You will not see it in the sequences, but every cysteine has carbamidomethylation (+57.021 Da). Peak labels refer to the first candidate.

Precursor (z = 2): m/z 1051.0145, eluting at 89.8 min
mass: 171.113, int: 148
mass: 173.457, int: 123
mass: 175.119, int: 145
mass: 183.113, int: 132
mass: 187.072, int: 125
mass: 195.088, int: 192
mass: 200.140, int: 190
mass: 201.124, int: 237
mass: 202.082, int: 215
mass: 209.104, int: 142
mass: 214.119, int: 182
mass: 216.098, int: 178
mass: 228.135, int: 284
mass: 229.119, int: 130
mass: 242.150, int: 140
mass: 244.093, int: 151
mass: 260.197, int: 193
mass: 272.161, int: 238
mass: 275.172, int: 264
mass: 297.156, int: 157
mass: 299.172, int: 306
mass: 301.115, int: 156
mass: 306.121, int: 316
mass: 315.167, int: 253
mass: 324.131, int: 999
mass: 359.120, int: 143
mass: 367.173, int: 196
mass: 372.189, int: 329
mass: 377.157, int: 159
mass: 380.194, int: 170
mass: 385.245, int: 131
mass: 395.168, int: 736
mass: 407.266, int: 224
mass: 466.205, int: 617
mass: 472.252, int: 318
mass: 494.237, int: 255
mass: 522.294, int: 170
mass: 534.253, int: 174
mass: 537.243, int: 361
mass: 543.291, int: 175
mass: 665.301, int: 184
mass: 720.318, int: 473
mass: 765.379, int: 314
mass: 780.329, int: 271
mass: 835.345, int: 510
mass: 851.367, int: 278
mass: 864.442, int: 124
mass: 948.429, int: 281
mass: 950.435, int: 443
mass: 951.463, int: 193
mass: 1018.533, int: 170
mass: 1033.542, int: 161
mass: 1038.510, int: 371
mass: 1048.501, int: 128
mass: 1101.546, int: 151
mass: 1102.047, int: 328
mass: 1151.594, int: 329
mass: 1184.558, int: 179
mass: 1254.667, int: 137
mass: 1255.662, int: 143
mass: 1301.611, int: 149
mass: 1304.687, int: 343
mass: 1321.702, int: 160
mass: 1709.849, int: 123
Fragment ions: 260.197: y_2 +LK | 407.266: y_3 +F | 522.294: y_4 +D | 765.379: y_6 +NE | 864.442: y_7 +V | 1038.510: y_9 +SS | 1151.594: y_10 +L | 1321.702: y_12 +AV | 187.072: b_2 +AD | 324.131: b_3 +H | 395.168: b_4 +A | 466.205: b_5 +A | 537.243: b_6 +A | 665.301: b_7 +Q | 780.329: b_8 +D | 851.367: b_9 +A | 950.435: b_10 +V | 1304.687: y_12-NH3 | 306.121: b_3-H2O | 377.157: b_4-H2O | 367.173: a_4 | 171.113: internal-AV | 183.113: internal-LS-H2O | 201.124: internal-LS | 209.104: internal-HA | 214.119: internal-VN | 216.098: internal-QD-CO | 244.093: internal-QD | 359.120: internal-NED
Shortlist:
#1 ADHAAAQDAVLSSVNEDFLK (prob. 99%)
Mods: none
Elemental formula: C90H141N25O33
Error: +1.0 ppm
Matched intensity: 52%
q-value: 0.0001
Protein: Ethanolamine ammonia-lyase small subunit (eutC, Q8RH35)
Protein positions: 98-117

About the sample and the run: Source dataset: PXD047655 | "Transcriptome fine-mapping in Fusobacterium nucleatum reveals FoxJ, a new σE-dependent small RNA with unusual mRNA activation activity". Derived from Fusobacterium nucleatum subsp. nucleatum ATCC 23726. Conditions of this sample: strain: ATCC 23726; material: cells; genome: NZ_CP028109.1. enzyme=trypsin. Fragmentation by HCD; spectra measured on Orbitrap Fusion.